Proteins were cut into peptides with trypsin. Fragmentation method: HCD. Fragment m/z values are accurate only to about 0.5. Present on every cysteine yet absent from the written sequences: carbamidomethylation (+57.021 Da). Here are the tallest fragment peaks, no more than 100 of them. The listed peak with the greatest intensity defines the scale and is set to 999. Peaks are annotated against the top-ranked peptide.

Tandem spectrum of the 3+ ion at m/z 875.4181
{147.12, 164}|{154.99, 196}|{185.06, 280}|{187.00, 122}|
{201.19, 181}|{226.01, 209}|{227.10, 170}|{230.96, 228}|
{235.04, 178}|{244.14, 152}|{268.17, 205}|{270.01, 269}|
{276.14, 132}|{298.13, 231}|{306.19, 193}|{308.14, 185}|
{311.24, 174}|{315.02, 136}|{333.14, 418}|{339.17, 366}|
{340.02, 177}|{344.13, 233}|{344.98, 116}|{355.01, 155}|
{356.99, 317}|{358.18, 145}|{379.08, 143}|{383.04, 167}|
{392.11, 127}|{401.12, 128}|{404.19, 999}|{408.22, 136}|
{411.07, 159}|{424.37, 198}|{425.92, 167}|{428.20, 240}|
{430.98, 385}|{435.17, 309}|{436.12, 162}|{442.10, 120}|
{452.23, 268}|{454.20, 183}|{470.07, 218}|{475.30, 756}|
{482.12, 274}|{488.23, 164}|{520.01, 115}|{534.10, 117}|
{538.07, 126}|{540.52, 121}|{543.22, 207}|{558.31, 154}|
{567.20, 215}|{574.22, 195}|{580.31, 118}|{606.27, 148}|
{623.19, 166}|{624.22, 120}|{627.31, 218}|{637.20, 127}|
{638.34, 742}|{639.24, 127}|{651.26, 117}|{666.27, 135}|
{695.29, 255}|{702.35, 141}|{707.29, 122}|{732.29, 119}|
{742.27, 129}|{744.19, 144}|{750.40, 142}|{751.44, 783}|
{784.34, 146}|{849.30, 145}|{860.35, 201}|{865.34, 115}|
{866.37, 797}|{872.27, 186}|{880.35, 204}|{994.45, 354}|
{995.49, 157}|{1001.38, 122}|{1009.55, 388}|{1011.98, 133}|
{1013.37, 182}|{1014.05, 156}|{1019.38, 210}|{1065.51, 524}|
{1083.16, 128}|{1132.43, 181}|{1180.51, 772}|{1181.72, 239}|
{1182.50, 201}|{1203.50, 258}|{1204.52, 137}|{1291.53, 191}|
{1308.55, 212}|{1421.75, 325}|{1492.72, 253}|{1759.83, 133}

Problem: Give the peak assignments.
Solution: y1 +K 147.12, y2 +E 276.14, y3 +G 333.14, y4 +A 404.19, y5 +A 475.30, y6 +Y 638.34, y7 +L 751.44, y8 +D 866.37, y9 +Q 994.45, y10 +A 1065.51, y11 +D 1180.51, y12 +Q 1308.55, y13 +L 1421.75, y14 +A 1492.72, y17 +PGL 1759.83, b2 +DD 230.96, b3 +L 344.13, b5 +SG 488.23, b6 +Y 651.26, b7 +V 750.40, b8 +D 865.34, b10 +PG 1019.38, b11 +L 1132.43, b12 +A 1203.50, y12-NH3 1291.53, b7-H2O 732.29, b10-H2O 1001.38, y17 2+ or b17 2+ 880.35, y6 isotope 639.24, y9 isotope 995.49, b12 isotope 1204.52

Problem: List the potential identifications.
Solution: DDLSGYVDPGLALQDAQDLYAAGEK (confidence 99%)